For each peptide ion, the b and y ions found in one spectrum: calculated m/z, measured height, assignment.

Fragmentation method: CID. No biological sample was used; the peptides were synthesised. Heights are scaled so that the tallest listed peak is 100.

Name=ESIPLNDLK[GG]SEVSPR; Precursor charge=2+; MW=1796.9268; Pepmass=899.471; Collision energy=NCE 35
[734.891,100] <y12^2>
[674.347,12] <y6>
[359.204,9] <y3>
[791.433,7] <y13^2>
[916.485,6] <y7>
[1029.569,5] <y8>
[1144.596,5] <y9>
[1258.639,5] <y10>
[1468.775,5] <y12>
[1439.738,4] <b12>
[458.272,3] <y4>
[587.315,3] <y5>
[882.457,3] <b8>
[1124.595,3] <b9>
[272.172,2] <y2>
[629.823,2] <y10^2>
[1526.770,2] <b13>
[834.949,1] <y14^2>

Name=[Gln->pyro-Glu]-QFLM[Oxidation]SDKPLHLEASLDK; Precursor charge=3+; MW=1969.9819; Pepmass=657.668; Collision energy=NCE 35
[726.888,100] <y13^2>
[775.420,91] <y7>
[625.859,82] <y11^2>
[598.792,77] <b10^2>
[912.479,57] <y8>
[519.227,39] <b4>
[372.192,37] <b3>
[456.743,35] <y8^2>
[800.406,35] <y14^2>
[533.293,25] <y5>
[561.811,24] <y10^2>
[719.855,21] <b12^2>
[721.286,20] <b6>
[1059.518,18] <b9>
[513.285,17] <y9^2>
[683.372,17] <y12^2>
[755.374,12] <b13^2>
[662.336,11] <y6>
[462.256,9] <y4>
[1122.615,8] <y10>
[375.224,7] <y3>
[262.140,6] <y2>
[798.890,6] <b14^2>
[849.381,6] <b7>
[473.721,5] <b8^2>
[530.263,4] <b9^2>
[606.259,4] <b5>
[856.948,4] <y15^2>
[425.194,3] <b7^2>
[855.432,3] <b15^2>
[1196.577,3] <b10>
[331.671,2] <y6^2>
[930.482,2] <y16^2>
[1025.563,2] <y9>
[1309.661,2] <b11>
[231.632,1] <y4^2>
[259.108,1] <b2>
[388.213,1] <y7^2>
[946.434,1] <b8>

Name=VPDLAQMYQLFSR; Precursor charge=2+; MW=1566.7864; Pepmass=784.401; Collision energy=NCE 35
[734.866,100] <y12^2>
[1072.524,68] <y8>
[944.466,64] <y7>
[813.425,58] <y6>
[1143.562,58] <y9>
[755.376,48] <b7>
[650.362,36] <y5>
[522.303,28] <y4>
[1371.673,21] <y11>
[624.335,20] <b6>
[409.219,19] <y3>
[1046.498,18] <b9>
[1306.650,18] <b11>
[1256.646,16] <y10>
[496.277,14] <b5>
[1159.582,14] <b10>
[918.439,13] <b8>
[312.155,8] <b3>
[262.151,7] <y2>
[425.239,7] <b4>
[686.340,6] <y11^2>
[1393.682,3] <b12>
[472.737,2] <y7^2>
[536.766,2] <y8^2>
[407.216,1] <y6^2>
[1468.725,1] <y12>

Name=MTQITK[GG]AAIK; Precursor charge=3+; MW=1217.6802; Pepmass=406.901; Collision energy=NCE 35
[544.327,100] <y9^2>
[373.232,18] <y6^2>
[429.774,11] <y7^2>
[480.253,11] <b8^2>
[322.708,10] <y5^2>
[493.803,10] <y8^2>
[260.197,9] <y2>
[147.113,8] <y1>
[331.234,7] <y3>
[536.795,7] <b9^2>
[233.095,6] <b2>
[474.238,6] <b4>
[361.154,5] <b3>
[402.271,5] <y4>
[644.409,4] <y5>
[745.457,4] <y6>
[444.734,3] <b7^2>
[575.286,3] <b5>
[858.541,3] <y7>

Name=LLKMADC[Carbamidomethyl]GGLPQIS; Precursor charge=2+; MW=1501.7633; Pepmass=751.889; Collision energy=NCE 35
[1059.533,100] <b10>
[699.368,80] <b13^2>
[444.245,53] <y4>
[642.826,32] <b12^2>
[695.347,24] <y13^2>
[946.430,16] <y9>
[557.329,13] <y5>
[1148.507,13] <y11>
[638.805,11] <y12^2>
[672.375,11] <b6>
[671.372,9] <y7>
[832.406,9] <b7>
[831.403,8] <y8>
[445.217,7] <b8^2>
[889.427,4] <b8>
[1156.585,4] <b11>
[1284.644,4] <b12>
[578.796,3] <b11^2>
[1017.467,3] <y10>
[1276.602,3] <y12>
[347.193,2] <y3>
[355.270,2] <b3>
[614.351,2] <y6>

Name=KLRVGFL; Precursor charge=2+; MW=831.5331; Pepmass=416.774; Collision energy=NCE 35
[704.445,100] <y6>
[591.361,42] <y5>
[351.227,32] <b6^2>
[398.287,26] <b3>
[701.446,16] <b6>
[132.102,10] <y1>
[279.170,10] <y2>
[435.260,6] <y4>
[497.356,6] <b4>
[554.377,6] <b5>

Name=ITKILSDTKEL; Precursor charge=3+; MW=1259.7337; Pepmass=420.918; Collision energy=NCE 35
[574.332,100] <y10^2>
[523.808,42] <y9^2>
[565.327,16] <b10^2>
[490.287,9] <y4>
[692.346,9] <y6>
[215.139,7] <b2>
[605.314,7] <y5>
[346.677,5] <y6^2>
[386.234,5] <b7^2>
[403.219,4] <y7^2>
[456.318,4] <b4>
[569.402,4] <b5>
[285.205,3] <b5^2>
[389.239,3] <y3>
[918.514,3] <y8>
[303.161,2] <y5^2>
[328.721,2] <b6^2>
[343.234,2] <b3>
[500.806,2] <b9^2>
[805.430,2] <y7>
[656.434,1] <b6>

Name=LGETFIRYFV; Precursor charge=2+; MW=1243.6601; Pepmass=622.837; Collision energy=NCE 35
[564.298,100] <b9^2>
[697.403,22] <y5>
[844.472,19] <y6>
[584.319,18] <y4>
[980.520,14] <b8>
[548.271,12] <b5>
[817.457,11] <b7>
[945.519,10] <y7>
[1127.588,9] <b9>
[566.295,8] <y9^2>
[401.203,7] <b4>
[490.764,7] <b8^2>
[265.155,5] <y2>
[300.155,5] <b3>
[661.356,5] <b6>
[428.218,3] <y3>
[473.263,2] <y7^2>
[537.785,2] <y8^2>
[1131.583,2] <y9>
[1074.562,1] <y8>

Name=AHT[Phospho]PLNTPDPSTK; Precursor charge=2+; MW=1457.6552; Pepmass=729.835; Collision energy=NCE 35
[432.245,100] <y4>
[1069.552,77] <y10>
[1027.424,67] <b9>
[390.117,19] <b3>
[714.297,19] <b6>
[745.373,18] <y7>
[644.325,13] <y6>
[248.160,10] <y2>
[487.170,9] <b4>
[694.316,9] <y12^2>
[815.345,9] <b7>
[859.416,9] <y8>
[209.103,8] <b2>
[600.254,8] <b5>
[1250.566,7] <y11>
[535.280,5] <y10^2>
[972.500,4] <y9>
[335.193,3] <y3>
[373.190,3] <y7^2>
[1312.557,3] <b12>
[357.652,2] <b6^2>
[562.742,2] <b10^2>
[606.258,2] <b11^2>
[1124.477,2] <b10>
[514.216,1] <b9^2>
[547.272,1] <y5>
[1211.509,1] <b11>

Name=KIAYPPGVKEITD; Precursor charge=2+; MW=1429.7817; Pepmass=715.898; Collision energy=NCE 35
[955.509,100] <y9>
[476.287,31] <b4>
[598.856,20] <b11^2>
[649.379,19] <b12^2>
[1189.610,12] <y11>
[826.482,9] <b8>
[858.457,9] <y8>
[1118.573,9] <y10>
[954.577,7] <b9>
[477.219,5] <y4>
[605.314,5] <y5>
[1196.704,5] <b11>
[1302.694,4] <y12>
[478.258,3] <y9^2>
[542.313,3] <b10^2>
[573.340,3] <b5>
[761.404,3] <y7>
[1083.620,3] <b10>
[235.092,2] <y2>
[313.223,2] <b3>
[348.177,2] <y3>
[651.851,1] <y12^2>

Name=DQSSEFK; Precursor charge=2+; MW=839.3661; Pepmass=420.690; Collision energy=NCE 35
[597.288,100] <y5>
[244.093,41] <b2>
[294.181,15] <y2>
[510.256,14] <y4>
[147.113,9] <y1>
[694.268,7] <b6>
[331.125,5] <b3>
[363.177,4] <y6^2>
[547.199,4] <b5>